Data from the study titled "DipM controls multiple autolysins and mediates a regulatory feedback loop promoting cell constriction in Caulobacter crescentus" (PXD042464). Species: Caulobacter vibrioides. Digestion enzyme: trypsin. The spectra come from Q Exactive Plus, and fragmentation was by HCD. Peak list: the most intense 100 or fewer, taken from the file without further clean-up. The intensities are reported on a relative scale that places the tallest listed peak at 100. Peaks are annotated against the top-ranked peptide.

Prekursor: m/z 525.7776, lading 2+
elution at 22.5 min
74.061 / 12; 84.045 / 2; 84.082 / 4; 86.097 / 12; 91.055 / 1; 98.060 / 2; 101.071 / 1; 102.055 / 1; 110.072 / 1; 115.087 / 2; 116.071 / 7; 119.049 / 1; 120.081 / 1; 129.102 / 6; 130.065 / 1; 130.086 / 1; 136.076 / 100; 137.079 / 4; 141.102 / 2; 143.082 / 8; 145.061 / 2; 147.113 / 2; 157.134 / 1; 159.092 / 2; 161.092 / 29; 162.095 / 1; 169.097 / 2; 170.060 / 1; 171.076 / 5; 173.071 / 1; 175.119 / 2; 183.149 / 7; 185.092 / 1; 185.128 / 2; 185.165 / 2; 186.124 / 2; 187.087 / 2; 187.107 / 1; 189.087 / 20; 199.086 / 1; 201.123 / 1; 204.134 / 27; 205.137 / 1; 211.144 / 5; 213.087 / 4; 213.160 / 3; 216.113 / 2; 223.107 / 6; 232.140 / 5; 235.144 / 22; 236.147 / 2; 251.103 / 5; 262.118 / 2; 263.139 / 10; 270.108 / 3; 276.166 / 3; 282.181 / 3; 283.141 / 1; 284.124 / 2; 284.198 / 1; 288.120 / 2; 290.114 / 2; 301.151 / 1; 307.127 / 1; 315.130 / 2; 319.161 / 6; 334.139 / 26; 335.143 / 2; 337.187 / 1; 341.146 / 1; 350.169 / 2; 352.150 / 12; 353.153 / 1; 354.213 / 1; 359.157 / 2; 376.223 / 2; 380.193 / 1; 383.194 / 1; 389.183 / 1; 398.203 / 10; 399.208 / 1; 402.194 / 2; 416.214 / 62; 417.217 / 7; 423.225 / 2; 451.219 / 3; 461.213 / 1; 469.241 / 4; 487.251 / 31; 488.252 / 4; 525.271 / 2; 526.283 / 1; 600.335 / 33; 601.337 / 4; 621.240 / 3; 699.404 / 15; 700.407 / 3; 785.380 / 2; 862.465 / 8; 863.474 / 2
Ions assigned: 147.113 (y1 +K); 204.134 (y2 +G); 319.161 (y3 +D); 416.214 (y4 +P); 487.251 (y5 +A); 600.335 (y6 +I); 699.404 (y7 +V); 862.465 (y8 +Y); 189.087 (b2 +TS); 352.150 (b3 +Y); 451.219 (b4 +V); 129.102 (y1-H2O); 130.086 (y1-NH3); 186.124 (y2-H2O); 187.107 (y2-NH3); 301.151 (y3-H2O); 398.203 (y4-H2O); 469.241 (y5-H2O); 423.225 (y8-NH3^2+); 171.076 (b2-H2O); 334.139 (b3-H2O); 74.061 (a1); 161.092 (a2); 141.102 (internal AP-CO); 157.134 (internal IA-CO); 169.097 (internal AP); 185.092 (internal PD-CO); 185.128 (internal IA); 185.165 (internal VI-CO); 213.087 (internal PD); 213.160 (internal VI); 223.107 (internal SY-CO); 235.144 (internal YV-CO); 251.103 (internal SY); 263.139 (internal YV); 270.108 (internal PDG); 282.181 (internal IAP); 284.124 (internal APD); 284.198 (internal VIA); 341.146 (internal APDG); 350.169 (internal SYV); 376.223 (internal YVI); 84.082 (immonium K-NH3); 86.097 (immonium L/I); 136.076 (immonium Y); 137.079 (immonium Y iso1); 162.095 (a2 iso1); 205.137 (y2 iso1); 236.147 (internal YV-CO iso1); 335.143 (b3-H2O iso1); 353.153 (b3 iso1); 399.208 (y4-H2O iso1); 417.217 (y4 iso1); 488.252 (y5 iso1); 601.337 (y6 iso1); 700.407 (y7 iso1); 863.474 (y8 iso1)
Proposed sequence: TSYVIAPDGK (confidence 0.99)
Modifications: none
Molecular formula: C47H75N11O16
Calculated mass: 1049.5393 Da
Explained intensity: 86%
Cleavages seen: 8 of 9
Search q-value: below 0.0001
Precursor neutral mass: 1049.541 Da